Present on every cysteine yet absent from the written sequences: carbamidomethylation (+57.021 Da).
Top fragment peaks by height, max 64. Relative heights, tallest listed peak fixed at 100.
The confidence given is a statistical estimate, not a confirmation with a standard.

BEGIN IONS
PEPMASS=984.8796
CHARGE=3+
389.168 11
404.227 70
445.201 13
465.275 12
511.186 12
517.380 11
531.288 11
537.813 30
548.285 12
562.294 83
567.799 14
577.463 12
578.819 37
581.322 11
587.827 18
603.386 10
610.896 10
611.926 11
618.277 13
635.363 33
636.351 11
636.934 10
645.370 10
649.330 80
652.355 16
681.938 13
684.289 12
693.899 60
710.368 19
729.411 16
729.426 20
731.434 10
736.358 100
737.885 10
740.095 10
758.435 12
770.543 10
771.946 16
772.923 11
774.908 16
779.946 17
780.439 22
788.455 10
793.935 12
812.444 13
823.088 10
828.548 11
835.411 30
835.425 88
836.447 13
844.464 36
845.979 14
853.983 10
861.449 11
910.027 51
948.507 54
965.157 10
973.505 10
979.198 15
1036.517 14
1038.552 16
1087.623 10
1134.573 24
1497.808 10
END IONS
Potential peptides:
  KLPM(ox)IDFIVTLVATFLWLVSSSAWAK, probability 0.90
Theoretical neutral mass: 2951.6235 Da | Intensity explained: 60% | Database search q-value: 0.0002 | Precursor neutral mass: 2951.617 Da
Peak assignments:
m/z 404.227: y3
m/z 562.294: y5
m/z 649.330: y6
m/z 736.358: y7
m/z 835.425: y8
m/z 948.507: y9
m/z 1134.573: y10
m/z 567.799: y10^2+
m/z 861.449: b7
m/z 587.827: b10^2+
m/z 693.899: b12^2+
m/z 729.426: b13^2+
m/z 779.946: b14^2+
m/z 910.027: b16^2+
m/z 774.908: y14-H2O^2+
m/z 578.819: b10-H2O^2+
m/z 635.363: b11-H2O^2+
m/z 844.464: b15-H2O^2+
m/z 979.198: precursor-NH3^3+
m/z 548.285: int(TFLW)

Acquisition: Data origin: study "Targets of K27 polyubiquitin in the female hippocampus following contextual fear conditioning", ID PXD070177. Organism(s): Rattus norvegicus. Experimental condition: strain: Sprague-Dawley; material: dorsal hippocampus CA1; extract: K27 polyubiquitin immunoprecipitation; sex: female. The digest was prepared with trypsin. Note that the instrument was Bruker Daltonics timsTOF series.